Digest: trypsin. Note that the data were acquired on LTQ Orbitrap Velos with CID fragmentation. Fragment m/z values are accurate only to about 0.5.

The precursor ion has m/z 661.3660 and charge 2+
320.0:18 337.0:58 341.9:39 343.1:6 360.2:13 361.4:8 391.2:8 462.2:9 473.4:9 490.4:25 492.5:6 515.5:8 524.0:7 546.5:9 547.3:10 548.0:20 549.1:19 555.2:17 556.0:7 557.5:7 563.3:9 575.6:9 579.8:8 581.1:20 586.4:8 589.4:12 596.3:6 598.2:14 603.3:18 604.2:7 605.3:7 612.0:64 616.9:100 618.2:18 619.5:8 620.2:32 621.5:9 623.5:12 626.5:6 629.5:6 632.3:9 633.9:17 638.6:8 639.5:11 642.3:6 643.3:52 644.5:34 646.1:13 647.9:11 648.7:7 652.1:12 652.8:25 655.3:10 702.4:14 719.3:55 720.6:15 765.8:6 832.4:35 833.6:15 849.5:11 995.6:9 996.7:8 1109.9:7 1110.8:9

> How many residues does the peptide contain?
The peptide has 11 residues.

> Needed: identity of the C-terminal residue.
Arginine, symbol R.

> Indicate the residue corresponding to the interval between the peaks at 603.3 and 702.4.
Gap 99.1: valine (V), residue mass 99.1.

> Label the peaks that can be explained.
360.2 -> y3 +NAR, 473.4 -> y4 +L, 620.2 -> y5 +M(ox), 719.3 -> y6 +V, 832.4 -> y7 +L, 995.6 -> y8 +Y, 612.0 -> y10++ +IN, 490.4 -> b4, 603.3 -> b5 +L, 702.4 -> b6 +V, 849.5 -> b7 +M(ox), 586.4 -> b5-NH3, 462.2 -> a4, 604.2 -> b5 isotope

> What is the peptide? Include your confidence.
VINYLVM(ox)LNAR (confidence 0.99)

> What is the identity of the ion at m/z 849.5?
The signal at m/z 849.5 corresponds to b7, namely the first 7 residues (VINYLVM), charge 1+.

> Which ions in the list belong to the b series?
b4, b5, b6 and b7.

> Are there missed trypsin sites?
No site was missed.

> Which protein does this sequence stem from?
Melanoma-associated antigen 9 (MAGEA9, P43362), residues 285 to 295.